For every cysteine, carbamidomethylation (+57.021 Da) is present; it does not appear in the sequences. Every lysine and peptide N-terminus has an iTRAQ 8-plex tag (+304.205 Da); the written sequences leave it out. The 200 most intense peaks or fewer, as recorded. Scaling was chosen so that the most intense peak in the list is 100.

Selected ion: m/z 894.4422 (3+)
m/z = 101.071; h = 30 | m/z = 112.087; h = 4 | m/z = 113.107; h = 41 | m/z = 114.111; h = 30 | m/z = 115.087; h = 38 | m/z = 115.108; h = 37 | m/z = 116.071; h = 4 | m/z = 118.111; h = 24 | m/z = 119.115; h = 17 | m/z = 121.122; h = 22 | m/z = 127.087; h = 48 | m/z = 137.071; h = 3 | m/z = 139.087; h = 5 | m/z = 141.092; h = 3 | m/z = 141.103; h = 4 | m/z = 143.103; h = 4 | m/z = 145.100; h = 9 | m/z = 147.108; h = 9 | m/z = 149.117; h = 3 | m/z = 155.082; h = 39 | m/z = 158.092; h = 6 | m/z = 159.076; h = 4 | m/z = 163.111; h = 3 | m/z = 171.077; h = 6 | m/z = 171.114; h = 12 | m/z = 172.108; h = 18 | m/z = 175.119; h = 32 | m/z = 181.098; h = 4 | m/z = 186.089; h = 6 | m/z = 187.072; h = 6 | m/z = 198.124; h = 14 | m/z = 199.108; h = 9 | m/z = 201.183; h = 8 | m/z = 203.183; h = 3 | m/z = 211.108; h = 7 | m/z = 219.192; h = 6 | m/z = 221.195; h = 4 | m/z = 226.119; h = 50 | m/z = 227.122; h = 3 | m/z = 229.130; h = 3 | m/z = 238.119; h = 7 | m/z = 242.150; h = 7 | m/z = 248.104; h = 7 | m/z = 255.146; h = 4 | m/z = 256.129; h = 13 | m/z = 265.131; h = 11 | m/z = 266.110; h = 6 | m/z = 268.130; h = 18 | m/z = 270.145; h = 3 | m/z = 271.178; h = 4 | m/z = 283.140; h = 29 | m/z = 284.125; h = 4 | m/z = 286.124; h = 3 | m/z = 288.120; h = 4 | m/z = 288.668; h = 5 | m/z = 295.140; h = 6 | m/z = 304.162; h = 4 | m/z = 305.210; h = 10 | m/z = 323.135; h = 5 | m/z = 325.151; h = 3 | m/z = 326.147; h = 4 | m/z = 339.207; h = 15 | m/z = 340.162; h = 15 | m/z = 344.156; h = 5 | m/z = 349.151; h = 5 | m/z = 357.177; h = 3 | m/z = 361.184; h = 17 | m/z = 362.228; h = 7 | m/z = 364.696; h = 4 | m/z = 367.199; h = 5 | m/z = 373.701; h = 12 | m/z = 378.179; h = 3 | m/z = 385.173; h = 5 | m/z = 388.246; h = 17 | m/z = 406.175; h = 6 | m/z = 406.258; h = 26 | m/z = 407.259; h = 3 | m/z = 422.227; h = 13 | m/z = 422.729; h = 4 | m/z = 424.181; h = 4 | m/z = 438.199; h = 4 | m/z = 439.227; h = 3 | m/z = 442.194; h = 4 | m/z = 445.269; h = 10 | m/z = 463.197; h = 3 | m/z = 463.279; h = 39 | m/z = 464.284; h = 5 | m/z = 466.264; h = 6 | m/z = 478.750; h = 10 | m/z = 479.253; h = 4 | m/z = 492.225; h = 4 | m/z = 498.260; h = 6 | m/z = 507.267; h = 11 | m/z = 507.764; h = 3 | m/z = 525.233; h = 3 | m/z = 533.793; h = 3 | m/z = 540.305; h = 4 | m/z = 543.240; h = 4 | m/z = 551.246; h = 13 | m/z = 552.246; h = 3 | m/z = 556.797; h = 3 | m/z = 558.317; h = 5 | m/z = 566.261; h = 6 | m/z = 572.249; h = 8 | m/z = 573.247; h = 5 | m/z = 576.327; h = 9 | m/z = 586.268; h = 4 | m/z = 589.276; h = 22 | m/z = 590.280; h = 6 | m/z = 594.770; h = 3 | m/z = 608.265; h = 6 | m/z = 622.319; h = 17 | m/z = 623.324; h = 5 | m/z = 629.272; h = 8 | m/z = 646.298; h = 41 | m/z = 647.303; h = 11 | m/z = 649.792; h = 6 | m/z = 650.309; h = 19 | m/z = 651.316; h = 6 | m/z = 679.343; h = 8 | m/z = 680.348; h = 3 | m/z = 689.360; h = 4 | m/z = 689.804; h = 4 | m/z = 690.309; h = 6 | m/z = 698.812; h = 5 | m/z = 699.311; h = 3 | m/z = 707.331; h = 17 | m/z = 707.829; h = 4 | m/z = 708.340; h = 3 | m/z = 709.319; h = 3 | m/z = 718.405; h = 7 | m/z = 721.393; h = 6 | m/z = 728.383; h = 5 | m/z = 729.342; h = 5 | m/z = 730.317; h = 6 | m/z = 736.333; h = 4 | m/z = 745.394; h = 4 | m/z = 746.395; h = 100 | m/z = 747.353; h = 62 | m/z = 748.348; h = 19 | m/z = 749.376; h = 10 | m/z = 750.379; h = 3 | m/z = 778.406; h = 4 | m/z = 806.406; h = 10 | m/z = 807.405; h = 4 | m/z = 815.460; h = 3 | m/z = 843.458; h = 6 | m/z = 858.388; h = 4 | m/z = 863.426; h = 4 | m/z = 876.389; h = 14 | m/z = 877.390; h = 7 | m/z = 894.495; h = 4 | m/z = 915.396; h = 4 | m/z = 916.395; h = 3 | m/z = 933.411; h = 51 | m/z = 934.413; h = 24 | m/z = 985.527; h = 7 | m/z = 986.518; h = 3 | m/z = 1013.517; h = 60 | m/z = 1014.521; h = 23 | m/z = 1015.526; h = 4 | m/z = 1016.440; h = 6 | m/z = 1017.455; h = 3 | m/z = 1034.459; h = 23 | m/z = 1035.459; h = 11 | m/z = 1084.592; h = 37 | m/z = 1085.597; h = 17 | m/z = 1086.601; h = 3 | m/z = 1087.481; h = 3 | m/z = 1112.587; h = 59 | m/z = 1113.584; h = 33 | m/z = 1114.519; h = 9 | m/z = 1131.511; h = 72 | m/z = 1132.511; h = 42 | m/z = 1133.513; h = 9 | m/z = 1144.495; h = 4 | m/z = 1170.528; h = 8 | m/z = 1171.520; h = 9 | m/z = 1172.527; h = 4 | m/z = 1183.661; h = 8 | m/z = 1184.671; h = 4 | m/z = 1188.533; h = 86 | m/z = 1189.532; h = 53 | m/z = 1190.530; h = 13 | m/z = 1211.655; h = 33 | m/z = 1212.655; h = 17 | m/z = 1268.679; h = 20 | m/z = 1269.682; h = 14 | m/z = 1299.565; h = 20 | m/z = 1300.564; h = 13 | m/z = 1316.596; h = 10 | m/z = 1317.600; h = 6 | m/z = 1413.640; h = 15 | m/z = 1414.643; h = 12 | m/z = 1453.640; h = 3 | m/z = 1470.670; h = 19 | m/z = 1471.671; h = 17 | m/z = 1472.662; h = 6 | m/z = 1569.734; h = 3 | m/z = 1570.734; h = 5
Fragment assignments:
mz,ion
101.071,immonium Q
112.087,immonium R-17
113.107,reporter ion
114.111,reporter ion
115.108,reporter ion
118.111,reporter ion
119.115,reporter ion
121.122,reporter ion
127.087,GP-28 internal
155.082,GP internal
158.092,y1-17
159.076,TG internal
171.077,GP(+15.99) internal
171.114,PT-28 internal
175.119,y1
181.098,y3^2
186.089,QG internal
187.072,GE internal
198.124,PQ-28 internal
199.108,PT internal
211.108,PP(+15.99) internal
226.119,PQ internal
227.122,PQ internal+i
238.119,GPT-18 internal
256.129,GPT internal
268.130,P(+15.99)GP internal
270.145,P(+15.99)GV internal
283.140,GPQ internal
284.125,GP(+15.99)P(+15.99) internal
286.124,GPM internal
288.120,TGE internal
295.140,y5^2
304.162,y2
325.151,GPP(+15.99)G internal
340.162,GPQG internal
344.156,y3-17
361.184,y3
367.199,PP(+15.99)GV internal
385.173,PTGE internal
406.258,b1
407.259,b1+i
438.199,P(+15.99)GPP(+15.99)G internal
445.269,b2-18
463.279,b2
464.284,b2+i
466.264,PP(+15.99)GVV internal
492.225,y4
543.240,PTGETG internal
551.246,P(+15.99)P(+15.99)GPP(+15.99)G internal
552.246,P(+15.99)P(+15.99)GPP(+15.99)G internal+i
558.317,b3-18
566.261,y11^2
572.249,y5-17
573.247,y5-17+i
576.327,b3
589.276,y5
590.280,y5+i
594.770,y12^2
629.272,y6-17
646.298,y6
647.303,y6+i
649.792,y13-18^2
698.812,y14-17^2
699.311,y14-17^2+i
707.331,y14^2
707.829,y14^2+i
718.405,a5
728.383,b5-18
729.342,y7-18
730.317,y7-17
746.395,b5
747.353,y7
815.460,a6
843.458,b6
858.388,y8-18
863.426,y18^2
876.389,y8
877.390,y8+i
915.396,y9-18
916.395,y9-18+i
933.411,y9
934.413,y9+i
985.527,a8
1013.517,b8
1014.521,b8+i
1015.526,b8+2i
1016.440,y10-18
1034.459,y10
1035.459,y10+i
1084.592,a9
1085.597,a9+i
1086.601,a9+2i
1112.587,b9
1113.584,b9+i
1131.511,y11
1132.511,y11+i
1133.513,y11+2i
1170.528,y12-18
1171.520,y12-17
1172.527,y12-17+i
1183.661,a10
1184.671,a10+i
1188.533,y12
1189.532,y12+i
1190.530,y12+2i
1211.655,b10
1212.655,b10+i
1268.679,b11
1269.682,b11+i
1299.565,y13-17
1300.564,y13-17+i
1316.596,y13
1317.600,y13+i
1413.640,y14
1414.643,y14+i
1453.640,y15-17
1470.670,y15
1471.671,y15+i
1472.662,y15+2i
1569.734,y16
1570.734,y16+i
Peptide: TGP(+15.99)P(+15.99)GPP(+15.99)GVVGPQGPTGETGPMGER - moderate

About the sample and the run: Derived from Capra hircus. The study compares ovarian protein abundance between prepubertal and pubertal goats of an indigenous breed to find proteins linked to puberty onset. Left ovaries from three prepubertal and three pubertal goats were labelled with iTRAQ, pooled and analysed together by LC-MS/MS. The sample: strain: Anhui white goat; material: ovary; itraq mix: prepubertal and pubertal ovaries. The peptides come from proteins digested with trypsin. Instrument of acquisition: Q Exactive HF.